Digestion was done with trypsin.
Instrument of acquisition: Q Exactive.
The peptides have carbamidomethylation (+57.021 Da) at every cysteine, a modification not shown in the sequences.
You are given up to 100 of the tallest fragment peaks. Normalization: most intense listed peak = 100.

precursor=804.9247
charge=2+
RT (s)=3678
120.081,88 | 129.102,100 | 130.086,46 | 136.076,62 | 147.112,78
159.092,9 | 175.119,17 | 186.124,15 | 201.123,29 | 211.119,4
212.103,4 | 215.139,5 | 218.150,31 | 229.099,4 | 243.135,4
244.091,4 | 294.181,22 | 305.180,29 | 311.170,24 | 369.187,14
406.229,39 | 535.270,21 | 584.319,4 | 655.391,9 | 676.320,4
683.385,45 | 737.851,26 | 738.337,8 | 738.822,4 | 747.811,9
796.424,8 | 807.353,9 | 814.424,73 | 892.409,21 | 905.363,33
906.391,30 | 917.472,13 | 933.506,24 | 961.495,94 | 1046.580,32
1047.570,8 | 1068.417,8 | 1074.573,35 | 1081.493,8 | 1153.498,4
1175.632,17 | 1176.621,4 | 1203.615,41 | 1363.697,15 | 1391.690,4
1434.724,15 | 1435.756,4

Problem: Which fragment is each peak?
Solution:
mz,ion
120.081,immonium F
129.102,y1-H2O
130.086,y1-NH3
147.112,y1
201.123,y2-NH3
211.119,b2-NH3
215.139,int. EL-CO
218.150,y2
243.135,int. EL
305.180,y3
406.229,y4
535.270,y5
584.319,b5
655.391,a6
683.385,b6
814.424,b7
961.495,b8
1046.580,a9
1074.573,b9
1203.615,b10
1363.697,y12-H2O
1391.690,b12

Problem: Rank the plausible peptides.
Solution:
1. ARELNVMFIETSAK | very high

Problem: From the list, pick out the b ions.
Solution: b5, b6, b7, b8, b9, b10 and b12.

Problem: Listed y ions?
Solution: y1, y2, y3, y4 and y5.

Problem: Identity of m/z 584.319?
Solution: The annotation at m/z 584.319 is b5, which stands for the first 5 residues (ARELN), charge 1+.